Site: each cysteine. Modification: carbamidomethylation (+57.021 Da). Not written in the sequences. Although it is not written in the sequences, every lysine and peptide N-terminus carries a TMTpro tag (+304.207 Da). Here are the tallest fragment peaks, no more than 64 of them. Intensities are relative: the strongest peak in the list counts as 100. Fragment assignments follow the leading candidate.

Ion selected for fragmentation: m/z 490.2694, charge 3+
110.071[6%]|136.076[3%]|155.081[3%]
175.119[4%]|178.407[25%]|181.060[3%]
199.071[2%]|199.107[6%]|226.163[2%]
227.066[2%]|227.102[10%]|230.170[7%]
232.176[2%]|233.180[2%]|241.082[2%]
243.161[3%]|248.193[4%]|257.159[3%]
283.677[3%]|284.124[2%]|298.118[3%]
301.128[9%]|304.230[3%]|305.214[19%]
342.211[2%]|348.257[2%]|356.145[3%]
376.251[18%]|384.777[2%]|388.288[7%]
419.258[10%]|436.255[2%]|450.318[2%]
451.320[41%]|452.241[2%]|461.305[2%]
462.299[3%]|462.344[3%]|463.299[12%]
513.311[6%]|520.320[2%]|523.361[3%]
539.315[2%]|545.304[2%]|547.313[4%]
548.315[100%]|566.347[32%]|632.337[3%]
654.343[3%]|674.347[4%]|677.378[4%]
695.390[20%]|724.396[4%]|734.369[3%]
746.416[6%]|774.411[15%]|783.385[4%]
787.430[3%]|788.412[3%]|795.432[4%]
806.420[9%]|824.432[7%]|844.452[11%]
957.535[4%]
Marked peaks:
| m/z | ion |
|---|---|
| 451.320 | y1 |
| 226.163 | y1 2+ |
| 566.347 | y2 |
| 283.677 | y2 2+ |
| 695.390 | y3 |
| 824.432 | y4 |
| 548.315 | b2 |
| 774.411 | b4 |
| 677.378 | y3-H2O |
| 806.420 | y4-H2O |
| 452.241 | y5-H2O 2+ |
| 463.299 | a1 |
| 520.320 | a2 |
| 746.416 | a4 |
| 155.081 | int. GP |
| 199.107 | int. PE-CO |
| 227.102 | int. PE |
| 284.124 | int. GPE |
| 356.145 | int. PEE |
| 305.214 | whole tag |
Sequence: WGPEEDK
Assignment confidence: fairly confident, 95%
PTMs: only the fixed ones
Monoisotopic mass: 1467.7855 Da
Precursor error: +0.6 ppm
Intensity explained: 60%
Cleavages seen: 5 of 6
Protein: SURP and G-patch domain-containing protein 1 (SUGP1, Q8IWZ8)
Residues: 387-393
Measured neutral mass: 1467.786 Da
Order not fixed by the main ion series: W1-G2

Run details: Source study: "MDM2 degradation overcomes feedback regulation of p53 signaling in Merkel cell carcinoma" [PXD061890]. In terms of species, the sample is from Homo sapiens. The study tests whether degrading MDM2 (KTX-049, KT-253) activates p53 more potently than inhibiting it (DS-3032) in Merkel cell carcinoma. In this dataset, virus-positive MCC cell lines MKL-1 and WaGa were treated in triplicate with DMSO, KTX-049 or DS-3032 for 1 or 24 h. Their proteomes were profiled by TMT multiplexing, with each run being one fraction of a cell-line plex. Proteins were proteolysed with trypsin. Instrument: Orbitrap Fusion Lumos, HCD.